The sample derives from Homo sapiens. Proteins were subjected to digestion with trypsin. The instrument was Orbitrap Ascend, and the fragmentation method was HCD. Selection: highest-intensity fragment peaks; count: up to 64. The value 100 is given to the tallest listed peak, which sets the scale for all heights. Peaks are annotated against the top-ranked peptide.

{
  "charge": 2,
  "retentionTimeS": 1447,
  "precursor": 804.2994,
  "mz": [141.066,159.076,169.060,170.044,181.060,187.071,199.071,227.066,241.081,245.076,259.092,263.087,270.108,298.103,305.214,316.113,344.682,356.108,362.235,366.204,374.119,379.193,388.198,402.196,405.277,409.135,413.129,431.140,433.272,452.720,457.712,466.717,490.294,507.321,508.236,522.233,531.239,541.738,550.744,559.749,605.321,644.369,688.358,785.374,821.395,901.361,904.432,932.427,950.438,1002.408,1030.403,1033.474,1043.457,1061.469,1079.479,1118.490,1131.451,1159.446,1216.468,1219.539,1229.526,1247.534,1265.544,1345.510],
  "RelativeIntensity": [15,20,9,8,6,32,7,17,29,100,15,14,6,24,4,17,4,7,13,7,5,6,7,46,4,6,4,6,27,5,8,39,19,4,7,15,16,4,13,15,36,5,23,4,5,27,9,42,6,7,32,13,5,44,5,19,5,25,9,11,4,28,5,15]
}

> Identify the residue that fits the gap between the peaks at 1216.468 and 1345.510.
The peaks are 129.042 apart, matching glutamate (E) with residue mass 129.043.

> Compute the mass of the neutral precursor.
The expression (m/z − 1.00728) × 2 evaluates to 1606.584 Da.

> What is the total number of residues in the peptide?
12 residues long.

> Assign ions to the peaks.
263.087 -> y2 +ED, 362.235 -> b1 +[TMTpro]-G, 433.272 -> b2 +A, 490.294 -> b3 +G, 605.321 -> b4 +D, 901.361 -> b6 +T[Phospho]D, 1030.403 -> b7 +E, 1159.446 -> b8 +E, 1216.468 -> b9 +G, 1345.510 -> b10 +E, 245.076 -> y2-H2O, 374.119 -> y3-H2O, 431.140 -> y4-H2O, 688.358 -> b5-H3PO4, 932.427 -> b7-H3PO4, 1061.469 -> b8-H3PO4, 1118.490 -> b9-H3PO4, 1247.534 -> b10-H3PO4, 405.277 -> a2, 1002.408 -> a7, 1131.451 -> a8, 159.076 -> int. EG-CO, 169.060 -> int. EG-H2O, 187.071 -> int. EG, 241.081 -> int. EE-H2O, 259.092 -> int. EE, 298.103 -> int. EEG-H2O, 316.113 -> int. EEG, 305.214 -> cleaved tag

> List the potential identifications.
  [TMTpro]-GAGDT[Phospho]DEEGEED [0.99]

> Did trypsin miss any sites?
No missed sites.

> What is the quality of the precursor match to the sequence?
Compared with the calculated m/z (804.2995), the error amounts to -0.1 ppm.

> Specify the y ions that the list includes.
y2.

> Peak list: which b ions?
b1, b2, b3, b4, b6, b7, b8, b9 and b10.